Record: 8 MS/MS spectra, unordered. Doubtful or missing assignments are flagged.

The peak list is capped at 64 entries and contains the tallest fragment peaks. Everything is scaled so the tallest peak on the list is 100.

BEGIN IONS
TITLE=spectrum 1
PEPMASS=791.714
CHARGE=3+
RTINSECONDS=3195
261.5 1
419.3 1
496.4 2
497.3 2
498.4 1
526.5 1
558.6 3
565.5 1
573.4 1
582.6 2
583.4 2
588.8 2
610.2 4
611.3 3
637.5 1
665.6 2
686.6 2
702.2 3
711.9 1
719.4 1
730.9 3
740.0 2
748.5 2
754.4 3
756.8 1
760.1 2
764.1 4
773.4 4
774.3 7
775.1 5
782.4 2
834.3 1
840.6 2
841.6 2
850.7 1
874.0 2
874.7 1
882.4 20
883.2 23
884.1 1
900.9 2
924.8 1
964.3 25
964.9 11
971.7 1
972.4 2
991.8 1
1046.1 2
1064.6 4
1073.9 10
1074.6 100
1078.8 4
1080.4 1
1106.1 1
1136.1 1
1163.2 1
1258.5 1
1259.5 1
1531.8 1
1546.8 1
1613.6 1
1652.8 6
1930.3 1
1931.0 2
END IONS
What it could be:
#1 LIGYYPTYMRPPYFDYN[Deamidated]AK (0.95)
Molecular formula: C115H157N23O30S | Matched intensity: 20% | Precursor neutral mass: 2372.120 Da
Identified fragments:
558.6	y9^2
702.2	y11^2 +MR
588.8	y14^3 +PTY
964.3	y15^2 +Y
1073.9	y17^2 +GY
754.4	y18^3 +I
610.2	b5
1078.8	b17^2
774.3	y12-H2O^2

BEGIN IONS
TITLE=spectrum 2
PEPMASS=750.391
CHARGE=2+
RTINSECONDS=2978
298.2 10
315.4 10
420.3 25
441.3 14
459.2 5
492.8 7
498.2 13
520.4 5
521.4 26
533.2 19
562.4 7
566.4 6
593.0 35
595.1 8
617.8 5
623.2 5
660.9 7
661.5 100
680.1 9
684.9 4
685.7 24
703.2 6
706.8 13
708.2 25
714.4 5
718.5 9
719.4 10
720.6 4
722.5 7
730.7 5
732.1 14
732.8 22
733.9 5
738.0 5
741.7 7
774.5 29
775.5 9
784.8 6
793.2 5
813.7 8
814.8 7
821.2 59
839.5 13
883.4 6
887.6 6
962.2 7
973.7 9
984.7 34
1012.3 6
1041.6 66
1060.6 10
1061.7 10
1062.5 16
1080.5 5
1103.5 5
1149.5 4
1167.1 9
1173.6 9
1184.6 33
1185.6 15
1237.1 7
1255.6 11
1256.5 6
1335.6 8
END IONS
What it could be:
#1 EWE[Methyl]GPLIQISGEK (0.90)
Molecular formula: C68H106N16O22 | Matched intensity: 51% | Precursor neutral mass: 1498.767 Da
Identified fragments:
420.3	y4
533.2	y5 +I
661.5	y6 +Q
774.5	y7 +I
887.6	y8 +L
984.7	y9 +P
492.8	y9^2
1041.6	y10 +G
521.4	y10^2
1184.6	y11 +E[Methyl]
593.0	y11^2
459.2	b3 +EWE[Methyl]
839.5	b7
1080.5	b9 +QI
298.2	b2-H2O
441.3	b3-H2O
498.2	b4-H2O
775.5	y7+i
1185.6	y11+i

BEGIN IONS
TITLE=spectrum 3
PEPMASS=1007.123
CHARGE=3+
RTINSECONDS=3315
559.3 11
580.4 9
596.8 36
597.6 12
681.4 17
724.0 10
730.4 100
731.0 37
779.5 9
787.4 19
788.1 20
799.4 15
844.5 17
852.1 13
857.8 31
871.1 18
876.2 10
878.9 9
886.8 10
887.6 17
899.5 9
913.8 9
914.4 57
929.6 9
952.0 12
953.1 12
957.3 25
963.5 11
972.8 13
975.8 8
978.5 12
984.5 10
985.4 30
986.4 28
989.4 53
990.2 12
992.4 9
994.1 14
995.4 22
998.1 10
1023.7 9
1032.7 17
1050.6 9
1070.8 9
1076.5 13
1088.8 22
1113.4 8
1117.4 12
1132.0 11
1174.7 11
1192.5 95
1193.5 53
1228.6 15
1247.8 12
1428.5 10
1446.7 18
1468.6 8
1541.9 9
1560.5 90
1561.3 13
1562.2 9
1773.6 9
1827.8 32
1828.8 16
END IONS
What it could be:
#1 LSGDDADGLLC[Carbamidomethyl]EAQ[Deamidated]NPGLPSDVITC[Carbamidomethyl]GESK (0.85)
Molecular formula: C123H199N33O51S2 | Matched intensity: 55% | Precursor neutral mass: 3018.347 Da
Identified fragments:
580.4	y5
681.4	y6 +T
1192.5	y11
596.8	y11^2
730.4	y14^2 +PGL
787.4	y15^2 +N
852.1	y16^2 +Q[Deamidated]
1773.6	y17 +A
887.6	y17^2
952.0	y18^2 +E
1088.8	y20^2 +LC[Carbamidomethyl]
559.3	b6
957.3	b10
1117.4	b11 +C[Carbamidomethyl]
1446.7	b14 +EAQ[Deamidated]
724.0	b14^2
1560.5	b15 +N
857.8	b17^2 +PG
1827.8	b18 +L
914.4	b18^2
1113.4	b22^2
1193.5	y11+i
1828.8	b18+i

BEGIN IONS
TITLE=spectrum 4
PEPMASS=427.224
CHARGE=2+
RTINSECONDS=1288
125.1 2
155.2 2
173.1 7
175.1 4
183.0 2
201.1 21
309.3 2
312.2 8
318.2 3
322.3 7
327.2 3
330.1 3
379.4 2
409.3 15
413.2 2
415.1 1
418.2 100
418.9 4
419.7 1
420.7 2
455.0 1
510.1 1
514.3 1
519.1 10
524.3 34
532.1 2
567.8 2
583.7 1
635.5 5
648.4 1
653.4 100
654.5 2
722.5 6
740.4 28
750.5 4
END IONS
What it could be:
#1 LSQ[Deamidated]TTFR (0.99)
Molecular formula: C37H60N10O13 | Matched intensity: 86% | Precursor neutral mass: 852.433 Da
Identified fragments:
175.1	y1 +R
322.3	y2 +F
524.3	y4 +TT
653.4	y5 +Q[Deamidated]
327.2	y5^2
740.4	y6 +S
201.1	b2 +LS
330.1	b3 +Q[Deamidated]
532.1	b5 +TT
635.5	y5-H2O
318.2	y5-H2O^2
722.5	y6-H2O
183.0	b2-H2O
312.2	b3-H2O
173.1	a2
418.2	precursor-H2O^2
654.5	y5+i

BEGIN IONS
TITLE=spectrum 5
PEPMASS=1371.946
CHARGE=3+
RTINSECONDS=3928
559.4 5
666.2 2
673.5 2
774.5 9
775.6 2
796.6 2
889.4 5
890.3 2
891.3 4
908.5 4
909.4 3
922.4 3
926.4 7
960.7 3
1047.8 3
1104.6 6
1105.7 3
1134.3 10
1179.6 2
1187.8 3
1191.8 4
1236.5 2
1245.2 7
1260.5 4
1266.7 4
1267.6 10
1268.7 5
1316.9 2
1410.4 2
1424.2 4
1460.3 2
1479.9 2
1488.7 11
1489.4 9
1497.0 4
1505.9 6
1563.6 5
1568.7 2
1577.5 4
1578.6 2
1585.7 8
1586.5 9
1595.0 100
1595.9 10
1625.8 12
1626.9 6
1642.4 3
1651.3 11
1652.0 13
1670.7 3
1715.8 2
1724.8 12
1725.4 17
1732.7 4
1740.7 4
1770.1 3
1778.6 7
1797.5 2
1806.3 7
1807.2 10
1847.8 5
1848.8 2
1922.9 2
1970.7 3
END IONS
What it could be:
#1 SNDWYFLPDGTWLHN[Deamidated]GDLIQDGWDYGSADTNPSSLR (0.80)
#2 SNDWYFLPDGTWLHNGDLIQ[Deamidated]DGWDYGSADTNPSSLR (0.10)
The fragments leave the site open.
Precursor neutral mass: 4112.816 Da
Identified fragments under the best match:
559.4	y5
673.5	y6 +N
774.5	y7 +T
889.4	y8 +D
960.7	y9 +A
1104.6	y11 +GS
1267.6	y12 +Y
1568.7	y14 +WD
1625.8	y15 +G
1740.7	y16 +D
1134.3	y21^2
1191.8	y22^2 +N[Deamidated]
1316.9	y24^2 +LH
1488.7	y27^2 +GTW
1595.0	y29^2 +PD
1651.3	y30^2 +L
1724.8	y31^2 +F
1806.3	y32^2 +Y
666.2	b5
926.4	b7 +FL
1732.7	b14
1847.8	b15 +N[Deamidated]
1187.8	b20^2
1245.2	b21^2 +D
1424.2	b24^2 +GWD
1505.9	b25^2 +Y
1670.7	b29^2
1778.6	b31^2 +TN
1970.7	b35^2
1642.4	y30-H2O^2
1797.5	y32-H2O^2
908.5	b7-H2O
775.6	y7+i
890.3	y8+i
1268.7	y12+i
1626.9	y15+i
1848.8	b15+i

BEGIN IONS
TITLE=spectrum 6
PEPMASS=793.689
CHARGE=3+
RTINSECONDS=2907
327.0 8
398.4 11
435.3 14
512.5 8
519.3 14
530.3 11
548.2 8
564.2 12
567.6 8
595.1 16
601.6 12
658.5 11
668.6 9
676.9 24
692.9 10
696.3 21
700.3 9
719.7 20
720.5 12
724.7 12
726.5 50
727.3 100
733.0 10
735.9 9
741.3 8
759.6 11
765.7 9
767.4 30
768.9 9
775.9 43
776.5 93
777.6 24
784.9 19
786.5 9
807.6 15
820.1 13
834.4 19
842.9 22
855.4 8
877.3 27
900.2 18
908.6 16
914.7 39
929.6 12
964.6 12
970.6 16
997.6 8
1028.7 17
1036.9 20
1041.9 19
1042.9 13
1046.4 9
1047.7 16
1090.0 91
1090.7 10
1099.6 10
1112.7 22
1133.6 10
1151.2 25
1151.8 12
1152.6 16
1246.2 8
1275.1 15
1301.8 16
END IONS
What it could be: no confident match
Precursor neutral mass: 2378.045 Da

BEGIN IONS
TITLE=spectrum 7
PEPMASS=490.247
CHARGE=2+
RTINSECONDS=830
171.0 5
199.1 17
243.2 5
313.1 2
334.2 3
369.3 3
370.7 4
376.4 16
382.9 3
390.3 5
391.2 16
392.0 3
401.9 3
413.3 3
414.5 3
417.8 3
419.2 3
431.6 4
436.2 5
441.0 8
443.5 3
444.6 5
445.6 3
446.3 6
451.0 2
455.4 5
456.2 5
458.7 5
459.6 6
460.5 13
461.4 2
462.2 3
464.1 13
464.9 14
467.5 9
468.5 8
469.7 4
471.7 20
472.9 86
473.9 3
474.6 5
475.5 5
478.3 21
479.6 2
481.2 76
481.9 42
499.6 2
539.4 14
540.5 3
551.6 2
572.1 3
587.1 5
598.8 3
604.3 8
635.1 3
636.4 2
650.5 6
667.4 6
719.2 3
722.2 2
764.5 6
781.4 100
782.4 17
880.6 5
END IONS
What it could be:
#1 VVNQYN[Deamidated]GGK (0.99)
Molecular formula: C42H66N12O15 | Matched intensity: 42% | Precursor neutral mass: 978.479 Da
Identified fragments:
376.4	y4
539.4	y5 +Y
667.4	y6 +Q
781.4	y7 +N
391.2	y7^2
199.1	b2 +VV
313.1	b3 +N
604.3	b5 +QY
719.2	b6 +N[Deamidated]
243.2	y3-H2O
481.2	precursor-H2O^2
540.5	y5+i
782.4	y7+i

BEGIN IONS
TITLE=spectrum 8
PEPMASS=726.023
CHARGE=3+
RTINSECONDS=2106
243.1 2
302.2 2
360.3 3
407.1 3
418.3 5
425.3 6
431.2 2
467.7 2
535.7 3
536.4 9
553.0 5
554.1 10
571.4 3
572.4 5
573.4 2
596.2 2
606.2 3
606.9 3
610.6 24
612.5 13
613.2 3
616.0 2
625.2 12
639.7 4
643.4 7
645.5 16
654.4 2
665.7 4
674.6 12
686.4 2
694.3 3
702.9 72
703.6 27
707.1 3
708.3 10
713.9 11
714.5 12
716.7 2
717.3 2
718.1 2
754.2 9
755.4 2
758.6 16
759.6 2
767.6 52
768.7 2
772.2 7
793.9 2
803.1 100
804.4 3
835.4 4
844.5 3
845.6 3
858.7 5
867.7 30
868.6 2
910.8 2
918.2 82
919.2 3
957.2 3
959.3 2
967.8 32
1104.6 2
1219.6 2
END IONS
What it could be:
#1 ELVTEAEGQN[Deamidated]GIVTYSTAHR (0.98)
Molecular formula: C92H146N26O35 | Matched intensity: 73% | Precursor neutral mass: 2175.047 Da
Identified fragments:
571.4	y5
835.4	y7 +TY
418.3	y7^2
1104.6	y10 +GIV
553.0	y10^2
1219.6	y11 +N[Deamidated]
610.6	y11^2
674.6	y12^2 +Q
702.9	y13^2 +G
767.6	y14^2 +E
803.1	y15^2 +A
867.7	y16^2 +E
918.2	y17^2 +T
612.5	y17^3
967.8	y18^2 +V
645.5	y18^3
572.4	b5
643.4	b6 +A
717.3	y6-NH3
758.6	y14-H2O^2
425.3	b4-H2O
625.2	b6-H2O
573.4	b5+i

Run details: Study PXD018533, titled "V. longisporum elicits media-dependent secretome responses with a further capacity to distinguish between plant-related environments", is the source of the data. Taxonomy: Verticillium longisporum. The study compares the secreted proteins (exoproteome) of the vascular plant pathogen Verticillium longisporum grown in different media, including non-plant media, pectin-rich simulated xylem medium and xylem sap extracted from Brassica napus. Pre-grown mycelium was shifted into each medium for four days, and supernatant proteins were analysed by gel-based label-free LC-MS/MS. Recorded for this sample: strain: Vl43; material: culture supernatant (exoproteome); medium: simulated xylem medium; time: 4 days in test medium after 4 days pre-culture. The peptides result from digestion with trypsin. These are CID spectra acquired on LTQ Orbitrap Velos. Fragments were measured at unit resolution, so match them within 0.5 m/z.